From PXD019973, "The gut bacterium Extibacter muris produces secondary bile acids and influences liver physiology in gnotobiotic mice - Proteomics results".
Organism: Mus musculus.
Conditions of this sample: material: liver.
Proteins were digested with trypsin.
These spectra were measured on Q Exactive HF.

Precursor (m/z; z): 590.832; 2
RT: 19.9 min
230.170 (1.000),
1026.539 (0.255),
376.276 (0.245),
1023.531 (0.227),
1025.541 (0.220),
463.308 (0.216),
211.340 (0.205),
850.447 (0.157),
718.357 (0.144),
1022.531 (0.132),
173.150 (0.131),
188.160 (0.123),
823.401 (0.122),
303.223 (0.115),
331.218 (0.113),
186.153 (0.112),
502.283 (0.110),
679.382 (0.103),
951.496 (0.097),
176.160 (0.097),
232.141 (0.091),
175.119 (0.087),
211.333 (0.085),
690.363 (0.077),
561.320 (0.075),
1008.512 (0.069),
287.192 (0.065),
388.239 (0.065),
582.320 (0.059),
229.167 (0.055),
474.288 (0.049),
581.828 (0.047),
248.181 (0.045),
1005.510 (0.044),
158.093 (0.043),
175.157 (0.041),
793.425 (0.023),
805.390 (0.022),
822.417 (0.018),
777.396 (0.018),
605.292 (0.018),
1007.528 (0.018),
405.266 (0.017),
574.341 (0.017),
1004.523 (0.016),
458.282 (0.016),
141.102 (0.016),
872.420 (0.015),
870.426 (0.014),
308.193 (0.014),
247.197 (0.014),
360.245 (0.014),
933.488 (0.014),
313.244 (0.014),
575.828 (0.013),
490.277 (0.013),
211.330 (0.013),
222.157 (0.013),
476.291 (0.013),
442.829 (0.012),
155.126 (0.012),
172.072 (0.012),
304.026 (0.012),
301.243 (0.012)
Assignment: (tmt)-TGNSESK(tmt)
Confidence: confident, 98%
Also possible: nothing close
PTMs: a TMT 6/10/11-plex tag on the N-terminus and a TMT 6/10/11-plex tag on K7; Theoretical neutral mass: 1179.6501 Da; Bonds covered: 5 of 6; From protein: Microtubule-associated protein 4 (Map4, P27546); Protein's organism: Mus musculus; Neutral mass: 1179.649 Da
Ions assigned: {"y1": 376.276, "y2": 463.308, "y4": 679.382, "y5": 793.425, "y6": 850.447, "b1": 331.218, "b2": 388.239, "b3": 502.283, "b5": 718.357, "b6": 805.390, "y3-H2O": 574.341, "a1": 303.223, "a2": 360.245, "a3": 474.288, "a5": 690.363, "a6": 777.396, "prec-H2O^2": 581.828, "prec-NH3^2": 582.320, "tag ion": 230.170}